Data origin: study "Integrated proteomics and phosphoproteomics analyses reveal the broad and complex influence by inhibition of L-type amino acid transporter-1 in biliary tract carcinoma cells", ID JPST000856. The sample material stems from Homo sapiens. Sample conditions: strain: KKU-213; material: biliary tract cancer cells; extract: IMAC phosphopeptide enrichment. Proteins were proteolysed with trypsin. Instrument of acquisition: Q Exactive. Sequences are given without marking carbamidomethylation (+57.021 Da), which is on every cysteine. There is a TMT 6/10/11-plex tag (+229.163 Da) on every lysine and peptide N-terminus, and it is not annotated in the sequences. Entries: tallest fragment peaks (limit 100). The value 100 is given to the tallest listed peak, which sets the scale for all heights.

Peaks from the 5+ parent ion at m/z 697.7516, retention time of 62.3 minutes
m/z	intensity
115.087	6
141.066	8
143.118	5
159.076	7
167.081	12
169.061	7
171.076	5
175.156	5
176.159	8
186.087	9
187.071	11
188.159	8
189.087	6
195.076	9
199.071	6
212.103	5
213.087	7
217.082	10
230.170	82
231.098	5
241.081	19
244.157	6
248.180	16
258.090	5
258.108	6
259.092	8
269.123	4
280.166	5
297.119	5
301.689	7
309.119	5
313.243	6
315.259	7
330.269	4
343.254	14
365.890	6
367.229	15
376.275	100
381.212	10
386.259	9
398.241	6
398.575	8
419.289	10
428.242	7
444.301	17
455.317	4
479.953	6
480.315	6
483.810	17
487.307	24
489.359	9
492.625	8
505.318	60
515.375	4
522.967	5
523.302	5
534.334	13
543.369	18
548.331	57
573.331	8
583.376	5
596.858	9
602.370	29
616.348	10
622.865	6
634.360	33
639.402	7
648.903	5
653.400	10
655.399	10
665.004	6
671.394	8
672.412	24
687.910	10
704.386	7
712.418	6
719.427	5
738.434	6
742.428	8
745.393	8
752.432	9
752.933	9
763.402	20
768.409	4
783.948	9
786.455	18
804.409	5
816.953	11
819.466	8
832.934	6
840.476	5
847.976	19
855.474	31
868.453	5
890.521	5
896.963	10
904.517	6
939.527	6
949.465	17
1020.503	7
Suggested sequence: LTVENS(+79.97)PKQEAGISEGQGTAGEEEEK [99%]
Mods: phosphorylation on S6; Elemental formula: C135[13C]12H242N34[15N]3O57P; Precursor mass error: -0.3 ppm; Intensity explained: 60%; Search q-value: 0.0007; From protein: Density-regulated protein (DENR, O43583); Protein positions: 68-93; Species: Homo sapiens; Precursor neutral mass: 3483.722 Da
Fragment ions:
141.066 internal-GT-H2O
159.076 internal-GT
169.061 internal-EG-H2O
186.087 internal-GQ
187.071 internal-EG
189.087 internal-SE-CO
199.071 internal-SE-H2O
217.082 internal-SE
230.170 tag ion
231.098 internal-EE-CO
241.081 internal-EE-H2O
244.157 y2-H2O++
258.108 internal-QE
259.092 internal-EE
315.259 a1+
343.254 b1+
376.275 y1+
444.301 b2+
455.317 internal-PK
487.307 y2-H2O+
505.318 y2+
515.375 a3+
543.369 b3+
583.376 internal-PKQ
616.348 y3-H2O+
634.360 y3+
655.399 b8-H3PO4++
672.412 b4+
704.386 b8++
712.418 internal-PKQE
719.427 b9-H3PO4++
745.393 y4-H2O+
763.402 y4+
768.409 b9++
783.948 b10-H3PO4++
786.455 b5+
819.466 b11-H3PO4++
832.934 b10++
840.476 internal-PKQEAG
847.976 b12-H3PO4++
855.474 b6-H3PO4+
868.453 b11++
896.963 b12++
904.517 b13-H3PO4++
949.465 y6+
1020.503 y7+